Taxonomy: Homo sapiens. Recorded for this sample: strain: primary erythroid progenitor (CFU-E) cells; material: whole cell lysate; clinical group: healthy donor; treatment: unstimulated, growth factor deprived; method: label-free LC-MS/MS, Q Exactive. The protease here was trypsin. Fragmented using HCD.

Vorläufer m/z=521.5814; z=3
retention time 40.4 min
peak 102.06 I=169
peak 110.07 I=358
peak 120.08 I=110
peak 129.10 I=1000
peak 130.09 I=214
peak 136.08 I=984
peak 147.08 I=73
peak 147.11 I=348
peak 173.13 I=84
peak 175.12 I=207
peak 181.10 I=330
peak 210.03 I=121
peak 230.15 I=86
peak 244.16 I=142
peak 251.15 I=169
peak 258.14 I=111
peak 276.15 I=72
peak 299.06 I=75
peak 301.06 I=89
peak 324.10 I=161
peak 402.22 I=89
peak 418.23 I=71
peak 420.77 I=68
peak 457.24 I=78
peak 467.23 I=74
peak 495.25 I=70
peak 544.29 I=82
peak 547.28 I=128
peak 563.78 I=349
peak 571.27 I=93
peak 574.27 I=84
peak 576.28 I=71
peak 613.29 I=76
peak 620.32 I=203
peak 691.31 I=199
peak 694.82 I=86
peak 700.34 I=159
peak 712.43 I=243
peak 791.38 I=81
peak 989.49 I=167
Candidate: YC(cam)LHGEAGKEAAEK, 99%
Modifications: carbamidomethylation on C2; Formula: C66H103N19O23S; Calculated monoisotopic mass: 1561.7195 Da; Precursor error: +1.8 ppm; Share of listed intensity explained: 66%; Cleavages seen: 9 of 13; From protein: Sister chromatid cohesion protein PDS5 homolog A (PDS5A, Q29RF7); Organism: Homo sapiens; Observed mass: 1561.722 Da
Identified fragments:
peak 102.06 I=169 (Imm-E)
peak 110.07 I=358 (Imm-H)
peak 120.08 I=110 (?)
peak 129.10 I=1000 (y1-H2O)
peak 130.09 I=214 (y1-NH3)
peak 136.08 I=984 (Imm-Y)
peak 147.08 I=73 (?)
peak 147.11 I=348 (y1)
peak 173.13 I=84 (?)
peak 175.12 I=207 (?)
peak 181.10 I=330 (?)
peak 210.03 I=121 (?)
peak 230.15 I=86 (?)
peak 244.16 I=142 (?)
peak 251.15 I=169 (int. LH)
peak 258.14 I=111 (y2-H2O)
peak 276.15 I=72 (y2)
peak 299.06 I=75 (?)
peak 301.06 I=89 (?)
peak 324.10 I=161 (b2)
peak 402.22 I=89 (y8^2)
peak 418.23 I=71 (y4)
peak 420.77 I=68 (?)
peak 457.24 I=78 (?)
peak 467.23 I=74 (y13^3)
peak 495.25 I=70 (y10^2)
peak 544.29 I=82 (?)
peak 547.28 I=128 (y5)
peak 563.78 I=349 (y11^2)
peak 571.27 I=93 (?)
peak 574.27 I=84 (?)
peak 576.28 I=71 (?)
peak 613.29 I=76 (?)
peak 620.32 I=203 (y12^2)
peak 691.31 I=199 (?)
peak 694.82 I=86 (?)
peak 700.34 I=159 (y13^2)
peak 712.43 I=243 (?)
peak 791.38 I=81 (?)
peak 989.49 I=167 (y10)